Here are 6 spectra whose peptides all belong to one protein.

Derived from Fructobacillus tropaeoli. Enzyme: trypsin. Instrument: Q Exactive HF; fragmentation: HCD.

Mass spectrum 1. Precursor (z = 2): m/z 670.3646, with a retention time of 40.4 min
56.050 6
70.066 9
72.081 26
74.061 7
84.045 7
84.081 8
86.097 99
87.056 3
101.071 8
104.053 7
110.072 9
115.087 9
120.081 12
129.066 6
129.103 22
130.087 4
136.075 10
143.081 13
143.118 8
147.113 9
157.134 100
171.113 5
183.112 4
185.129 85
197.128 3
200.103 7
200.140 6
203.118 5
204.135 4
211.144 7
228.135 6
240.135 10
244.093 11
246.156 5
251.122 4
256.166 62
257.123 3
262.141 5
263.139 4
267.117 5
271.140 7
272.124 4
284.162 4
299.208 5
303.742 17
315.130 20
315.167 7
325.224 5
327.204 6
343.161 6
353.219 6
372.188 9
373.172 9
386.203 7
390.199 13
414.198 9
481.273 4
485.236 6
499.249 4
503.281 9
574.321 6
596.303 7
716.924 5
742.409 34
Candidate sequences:
1. AIAAGDVPAAIQDK - 99%
Annotated peaks: a2 157.134, imm L/I 86.097, b2 185.129, b3 256.166, y7 742.409, imm V 72.081, y1-H2O 129.103, internal-AAGD 315.130, internal-AA 143.081, y3 390.199, internal-QD 244.093, internal-PAA 240.135, y3-H2O 372.188, internal-AA-CO 115.087, y4 503.281, imm P 70.066, y1 147.113, y3-NH3 373.172, imm Q 101.071, imm K-NH3 84.081, internal-PAAIQD 596.303, imm Q-NH3 84.045, internal-AAG 200.103, b4 327.204, y5 574.321, internal-AG 129.066, internal-PAAI 353.219, internal-AGDV 343.161, y2 262.141, a4 299.208, b6 499.249, y1-NH3 130.087, internal-PAAIQ 481.273, internal-GDV 272.124, internal-VP 197.128

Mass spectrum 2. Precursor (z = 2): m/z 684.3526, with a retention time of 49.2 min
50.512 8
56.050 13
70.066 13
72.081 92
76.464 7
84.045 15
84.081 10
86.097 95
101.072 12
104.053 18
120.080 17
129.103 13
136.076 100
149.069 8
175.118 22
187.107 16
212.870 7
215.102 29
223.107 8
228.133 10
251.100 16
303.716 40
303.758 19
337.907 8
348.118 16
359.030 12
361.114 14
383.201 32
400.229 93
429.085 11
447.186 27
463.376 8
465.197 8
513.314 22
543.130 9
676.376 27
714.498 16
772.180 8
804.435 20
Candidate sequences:
1. VDYSVQYIPQR - 99%
Annotated peaks: imm Y 136.076, imm L/I 86.097, y3 400.229, imm V 72.081, y3-NH3 383.201, b2 215.102, y5 676.376, b4-H2O 447.186, y1 175.118, y4 513.314, y6 804.435, internal-YS 251.100, a2 187.107, imm Q-NH3 84.045, imm P 70.066, imm Q 101.072, internal-VQ 228.133, b4 465.197, internal-YS-CO 223.107

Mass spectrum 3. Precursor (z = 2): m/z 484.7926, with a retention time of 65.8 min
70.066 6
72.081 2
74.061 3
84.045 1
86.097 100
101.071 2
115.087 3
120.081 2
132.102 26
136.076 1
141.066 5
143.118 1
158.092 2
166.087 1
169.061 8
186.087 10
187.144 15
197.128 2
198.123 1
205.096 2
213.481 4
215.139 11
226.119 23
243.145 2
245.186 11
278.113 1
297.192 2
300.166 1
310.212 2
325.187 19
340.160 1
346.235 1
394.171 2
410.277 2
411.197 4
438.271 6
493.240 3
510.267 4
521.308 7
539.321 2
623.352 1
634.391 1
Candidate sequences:
1. ANPQVLTLL - 99%
Annotated peaks: imm L/I 86.097, y1 132.102, internal-PQ 226.119, internal-PQV 325.187, internal-LT-CO 187.144, y2 245.186, internal-LT 215.139, b2 186.087, b2-NH3 169.061, internal-PQVL 438.271, imm P 70.066, b5 510.267, b4 411.197, imm T 74.061, b5-NH3 493.240, imm V 72.081, internal-LT-H2O 197.128, a2 158.092, imm Q 101.071, b4-NH3 394.171, internal-PQVLT 539.321, internal-PQ-CO 198.123, internal-NPQ 340.160, b6 623.352, y3 346.235, imm Q-NH3 84.045

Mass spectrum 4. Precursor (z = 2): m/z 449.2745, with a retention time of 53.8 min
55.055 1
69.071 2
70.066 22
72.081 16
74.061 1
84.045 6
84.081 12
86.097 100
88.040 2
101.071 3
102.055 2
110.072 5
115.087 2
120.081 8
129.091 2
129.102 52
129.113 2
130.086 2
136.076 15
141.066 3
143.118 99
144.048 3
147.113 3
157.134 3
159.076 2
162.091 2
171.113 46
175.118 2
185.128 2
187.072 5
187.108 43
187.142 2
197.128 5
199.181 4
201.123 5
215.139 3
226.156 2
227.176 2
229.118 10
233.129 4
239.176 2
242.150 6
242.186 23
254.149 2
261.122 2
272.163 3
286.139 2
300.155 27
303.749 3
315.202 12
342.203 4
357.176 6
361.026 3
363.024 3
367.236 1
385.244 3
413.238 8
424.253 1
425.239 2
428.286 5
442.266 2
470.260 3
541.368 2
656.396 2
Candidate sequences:
1. GLADILKPA - 99%
Annotated peaks: imm L/I 86.097, a2 143.118, b2 171.113, y2 187.108, internal-LAD 300.155, internal-LK 242.186, imm P 70.066, imm K-NH3 84.081, y3 315.202, internal-DI 229.118, internal-LADI 413.238, b4 357.176, b3 242.150, y4 428.286, internal-DI-CO 201.123, internal-AD 187.072, internal-DIL 342.203, internal-IL-CO 199.181, internal-LA-CO 157.134, b5 470.260, internal-AD-CO 159.076, y5 541.368, a5 442.266, y6 656.396, internal-KP 226.156, imm D 88.040, internal-IL 227.176, internal-LA 185.128

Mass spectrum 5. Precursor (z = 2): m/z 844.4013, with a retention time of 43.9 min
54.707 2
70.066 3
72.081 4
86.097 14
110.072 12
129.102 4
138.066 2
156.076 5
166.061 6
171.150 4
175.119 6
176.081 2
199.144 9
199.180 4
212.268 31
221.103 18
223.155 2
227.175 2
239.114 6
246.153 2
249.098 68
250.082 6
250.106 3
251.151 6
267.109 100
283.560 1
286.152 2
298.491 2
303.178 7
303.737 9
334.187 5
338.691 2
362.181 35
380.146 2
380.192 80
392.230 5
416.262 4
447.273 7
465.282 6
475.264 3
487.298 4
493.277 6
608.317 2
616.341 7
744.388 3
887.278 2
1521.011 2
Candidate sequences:
1. EHLIEDGYDEALGAR - 99%
Annotated peaks: b2 267.109, b3 380.192, b2-H2O 249.098, b3-H2O 362.181, imm L/I 86.097, imm H 110.072, y3 303.178, y6 616.341, a2 239.114, internal-HL 251.151, b4 493.277, a4 465.282, y1 175.119, y5 487.298, y4 416.262, internal-LI-CO 199.180, b4-H2O 475.264, y2 246.153, y3-NH3 286.152, internal-LI 227.175, internal-HL-CO 223.155

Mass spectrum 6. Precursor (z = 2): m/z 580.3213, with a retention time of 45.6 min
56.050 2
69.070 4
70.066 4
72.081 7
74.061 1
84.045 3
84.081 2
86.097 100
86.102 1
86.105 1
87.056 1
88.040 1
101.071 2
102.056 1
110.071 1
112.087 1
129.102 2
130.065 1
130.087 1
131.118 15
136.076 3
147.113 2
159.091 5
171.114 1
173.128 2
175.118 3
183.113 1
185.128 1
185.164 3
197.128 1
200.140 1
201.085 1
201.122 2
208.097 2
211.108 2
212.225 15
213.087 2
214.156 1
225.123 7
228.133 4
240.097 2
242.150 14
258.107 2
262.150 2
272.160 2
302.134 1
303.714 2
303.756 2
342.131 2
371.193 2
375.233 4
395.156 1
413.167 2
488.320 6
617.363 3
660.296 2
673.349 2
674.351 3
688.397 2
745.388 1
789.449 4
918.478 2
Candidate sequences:
1. IQETAEILSR - 99%
Annotated peaks: imm L/I 86.097, b2 242.150, b2-NH3 225.123, y4 488.320, y3 375.233, y7 789.449, y1 175.118, imm E-H2O 84.045, y5 617.363, y6 688.397, imm Q 101.071, internal-QE 258.107, internal-LS-CO 173.128, y2 262.150, internal-LS 201.122, b3 371.193, y8 918.478, internal-QE-H2O 240.097, a2 214.156, internal-ETA 302.134, imm E 102.056, imm T 74.061, internal-LS-H2O 183.113, internal-AE 201.085, imm R-NH3 112.087

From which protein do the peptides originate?
ATP-binding subunit ClpA (ClpA) (FTRO_0080070, A0A3F3H4L1).

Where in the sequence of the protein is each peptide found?
IQETAEILSR (113-122), AIAAGDVPAAIQDK (148-161), GLADILKPA (222-230), VDYSVQYIPQR (302-312), ANPQVLTLL (541-549), EHLIEDGYDEALGAR (651-665).

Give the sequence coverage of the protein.
9% of the sequence (68 out of 720 residues).